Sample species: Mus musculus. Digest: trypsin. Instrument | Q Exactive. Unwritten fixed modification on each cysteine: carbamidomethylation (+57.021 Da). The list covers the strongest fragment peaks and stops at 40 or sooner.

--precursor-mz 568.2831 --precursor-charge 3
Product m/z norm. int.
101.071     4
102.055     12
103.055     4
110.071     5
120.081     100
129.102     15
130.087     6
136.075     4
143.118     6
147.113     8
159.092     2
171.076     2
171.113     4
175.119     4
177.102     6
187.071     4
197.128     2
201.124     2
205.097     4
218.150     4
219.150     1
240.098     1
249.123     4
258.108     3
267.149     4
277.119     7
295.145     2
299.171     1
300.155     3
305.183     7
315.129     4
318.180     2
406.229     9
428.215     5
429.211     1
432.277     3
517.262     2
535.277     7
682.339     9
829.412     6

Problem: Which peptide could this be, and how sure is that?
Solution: LGEQLGFEFFETSAK
Match probability: 0.99

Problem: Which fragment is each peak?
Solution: imm. Q 101.07, imm. E 102.06, imm. F 120.08, y1-H2O 129.10, y1-NH3 130.09, a2 143.12, y1 147.11, b2 171.11, int(GF-CO) 177.10, int(GE) 187.07, y2-NH3 201.12, int(GF) 205.10, y2 218.15, int(EQ-H2O) 240.10, int(FE-CO) 249.12, int(EQ) 258.11, int(FF-CO) 267.15, int(FE) 277.12, int(FF) 295.15, int(QLG) 299.17, b3 300.16, y3 305.18, int(GEQ) 315.13, int(LGF) 318.18, y4 406.23, b4 428.22, y5-H2O 517.26, y5 535.28, y6 682.34, y7 829.41

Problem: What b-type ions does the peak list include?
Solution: b2, b3 and b4.

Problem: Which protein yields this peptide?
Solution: Ras-related protein Rab-3C (Rab3c, P62823), residues 161 to 175.

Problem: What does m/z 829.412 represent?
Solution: m/z 829.412 represents y7, namely the last 7 residues (FFETSAK), charge 1+.